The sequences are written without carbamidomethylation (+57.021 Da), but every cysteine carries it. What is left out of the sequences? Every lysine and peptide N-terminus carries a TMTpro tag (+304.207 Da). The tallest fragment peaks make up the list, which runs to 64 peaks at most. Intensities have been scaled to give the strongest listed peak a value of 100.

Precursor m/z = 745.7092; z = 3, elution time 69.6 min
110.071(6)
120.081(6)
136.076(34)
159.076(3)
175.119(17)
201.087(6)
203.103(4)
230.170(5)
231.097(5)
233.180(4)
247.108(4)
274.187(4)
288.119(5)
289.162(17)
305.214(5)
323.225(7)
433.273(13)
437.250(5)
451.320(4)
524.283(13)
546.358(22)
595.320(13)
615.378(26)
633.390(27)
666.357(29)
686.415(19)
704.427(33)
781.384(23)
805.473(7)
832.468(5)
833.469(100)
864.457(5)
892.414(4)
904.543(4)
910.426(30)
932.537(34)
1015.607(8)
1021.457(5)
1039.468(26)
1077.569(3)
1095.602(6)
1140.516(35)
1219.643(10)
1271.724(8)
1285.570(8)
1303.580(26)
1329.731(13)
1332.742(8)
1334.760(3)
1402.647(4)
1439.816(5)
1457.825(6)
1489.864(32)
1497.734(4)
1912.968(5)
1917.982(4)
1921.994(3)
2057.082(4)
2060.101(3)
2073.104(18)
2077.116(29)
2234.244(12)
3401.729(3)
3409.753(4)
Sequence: GAISAEVYTEEDAASYVR [0.99]
PTMs: only the fixed ones
Molecular formula: C91[13C]7H152N22[15N]2O35
Bonds covered: 16 of 17
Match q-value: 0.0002
Source protein: cAMP-dependent protein kinase type I-alpha regulatory subunit (Prkar1a, P09456)
Species: Rattus norvegicus
Neutral mass: 2234.106 Da
Peak identities:
imm Y	136.076
int(SA)	159.076
y1	175.119
int(AE)	201.087
int(TE-CO)	203.103
int(TE)	231.097
y2	274.187
int(SAE)	288.119
y5-H2O^2	289.162
whole tag	305.214
b2	433.273
y3	437.250
y4	524.283
b3	546.358
y5	595.320
b4-H2O	615.378
b4	633.390
y6	666.357
b5-H2O	686.415
b5	704.427
y7	781.384
a6	805.473
b6	833.469
y8-H2O	892.414
a7	904.543
y8	910.426
b7	932.537
y9-H2O	1021.457
y9	1039.468
b8	1095.602
y10	1140.516
y11-H2O	1285.570
y11	1303.580
y12	1402.647

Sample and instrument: Sample from Rattus norvegicus. Sample conditions: material: hippocampus; time: aged (70 weeks old at start); tmt mix: ethanol gavage and water gavage rats; fraction: 11. Digestion enzyme: trypsin. Note that the instrument was Q Exactive HF.